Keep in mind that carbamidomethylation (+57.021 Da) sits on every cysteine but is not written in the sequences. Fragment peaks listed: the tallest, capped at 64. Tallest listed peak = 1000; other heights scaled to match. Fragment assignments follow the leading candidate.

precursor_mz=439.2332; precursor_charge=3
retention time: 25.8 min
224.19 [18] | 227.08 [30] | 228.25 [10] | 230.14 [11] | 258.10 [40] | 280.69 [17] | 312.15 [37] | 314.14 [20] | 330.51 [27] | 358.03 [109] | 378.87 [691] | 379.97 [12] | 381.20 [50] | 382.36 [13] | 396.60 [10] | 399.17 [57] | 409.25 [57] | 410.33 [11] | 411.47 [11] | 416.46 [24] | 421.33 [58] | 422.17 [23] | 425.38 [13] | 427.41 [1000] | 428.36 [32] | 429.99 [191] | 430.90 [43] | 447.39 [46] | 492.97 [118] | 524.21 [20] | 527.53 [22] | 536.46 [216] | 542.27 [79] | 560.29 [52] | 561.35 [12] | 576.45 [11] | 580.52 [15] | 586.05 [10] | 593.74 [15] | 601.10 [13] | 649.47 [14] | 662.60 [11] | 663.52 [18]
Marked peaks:
ion	m/z
y4	447.39
y6++	330.51
y9++	492.97
y10++	536.46
y10+++	358.03
b2-H2O	227.08
y7++ or b7++	378.87
y8-H2O++ or b4-H2O	427.41
Candidates:
  EDSLDPVIGRSK (0.99)
Mods: none; Error: -0.1 ppm; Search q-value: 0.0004; Source protein: Negative regulator of genetic competence ClpC/MecB (clpC, P37571); Protein positions: 176-187; Taxon: Bacillus subtilis; Observed mass: 1314.678 Da

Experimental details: The sample analysed here came from Bacillus subtilis subsp. subtilis str. 168. Sample conditions: strain: 168 trp+; material: cells (intracellular proteins); extract: Lys-C digest; method: LTQ Orbitrap Elite, CID. Tandem mass spectra were obtained by CID. Fragment m/z values are accurate only to about 0.5.